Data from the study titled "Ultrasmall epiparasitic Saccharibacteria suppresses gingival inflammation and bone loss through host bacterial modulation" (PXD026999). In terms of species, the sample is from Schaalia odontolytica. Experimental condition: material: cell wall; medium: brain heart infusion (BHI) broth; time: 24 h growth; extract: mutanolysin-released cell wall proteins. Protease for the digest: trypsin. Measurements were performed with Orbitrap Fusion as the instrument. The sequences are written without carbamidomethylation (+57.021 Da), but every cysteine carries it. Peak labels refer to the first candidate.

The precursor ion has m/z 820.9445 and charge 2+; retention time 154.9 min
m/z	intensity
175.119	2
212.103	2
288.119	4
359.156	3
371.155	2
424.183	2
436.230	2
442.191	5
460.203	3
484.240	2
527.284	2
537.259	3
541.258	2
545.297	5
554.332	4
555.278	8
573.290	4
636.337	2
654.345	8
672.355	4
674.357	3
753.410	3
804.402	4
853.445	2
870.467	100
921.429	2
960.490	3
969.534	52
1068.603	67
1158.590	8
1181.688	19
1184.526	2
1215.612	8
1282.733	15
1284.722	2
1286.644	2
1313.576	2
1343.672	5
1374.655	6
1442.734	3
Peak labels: 175.119: y1 +R; 870.467: y8; 969.534: y9 +V; 1068.603: y10 +V; 1181.688: y11 +I; 1282.733: y12 +T; 359.156: b4; 460.203: b5 +T; 573.290: b6 +I; 672.355: b7 +V; 853.445: y8-NH3; 212.103: b3-H2O; 442.191: b5-H2O; 555.278: b6-H2O; 654.345: b7-H2O; 753.410: b8-H2O; 288.119: int(TGE)
Peptide matches:
  ATGETIVVPVEEAVAR, probability 99%
PTMs: none; Molecular formula: C71H121N19O25; Mass error: -2.2 ppm; Matched intensity: 80%; Cleavages seen: 6 of 15; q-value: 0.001; Organism: Schaalia odontolytica; Order taken from the database: A1-E4, P9-A15